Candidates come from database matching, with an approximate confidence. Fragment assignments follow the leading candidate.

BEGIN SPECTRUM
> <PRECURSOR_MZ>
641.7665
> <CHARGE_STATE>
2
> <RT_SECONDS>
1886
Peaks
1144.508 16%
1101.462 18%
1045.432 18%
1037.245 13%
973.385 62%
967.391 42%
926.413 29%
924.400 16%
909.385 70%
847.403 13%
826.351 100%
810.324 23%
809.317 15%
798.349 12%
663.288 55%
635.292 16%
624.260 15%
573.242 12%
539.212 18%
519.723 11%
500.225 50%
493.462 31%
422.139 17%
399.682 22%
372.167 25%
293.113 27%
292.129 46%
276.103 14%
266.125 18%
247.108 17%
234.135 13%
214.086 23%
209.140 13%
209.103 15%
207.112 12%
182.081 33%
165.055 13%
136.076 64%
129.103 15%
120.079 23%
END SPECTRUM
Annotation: [(136.076, "imm Y"), (182.081, "y1"), (207.112, "a2"), (209.103, "internal-AH"), (266.125, "internal-HQ"), (276.103, "internal-M[+15.9949]Q"), (292.129, "y2-18"), (293.113, "y2-17"), (372.167, "b3"), (500.225, "b4"), (635.292, "a5"), (663.288, "b5"), (826.351, "b6"), (909.385, "b7-64"), (973.385, "b7")]
Proposed sequence: YAHQYYM[+15.9949]QY
Assignment confidence: 99%
Modified residues: oxidation on M7
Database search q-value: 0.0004
Protein: Homocysteine-responsive endoplasmic reticulum-resident ubiquitin-like domain member 2 protein (HERPUD2, Q9BSE4)
Protein positions: 198-206
Measured neutral mass: 1281.518 Da

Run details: In terms of species, the sample is from Homo sapiens. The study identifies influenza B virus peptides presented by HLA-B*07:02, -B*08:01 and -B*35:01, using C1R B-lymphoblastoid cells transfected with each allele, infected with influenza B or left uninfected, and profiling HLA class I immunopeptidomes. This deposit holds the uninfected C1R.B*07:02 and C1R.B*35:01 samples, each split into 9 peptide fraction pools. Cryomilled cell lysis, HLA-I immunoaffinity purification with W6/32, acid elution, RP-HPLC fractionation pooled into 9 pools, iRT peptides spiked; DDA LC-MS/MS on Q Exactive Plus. The sample: strain: C1R.B*35:01; material: B-lymphoblastoid cells; genotype: transfected with HLA-B*35:01; treatment: uninfected; extract: HLA class I peptides immunopurified with W6/32 antibody; fraction: pool 6. These are peptides measured without any protease digest.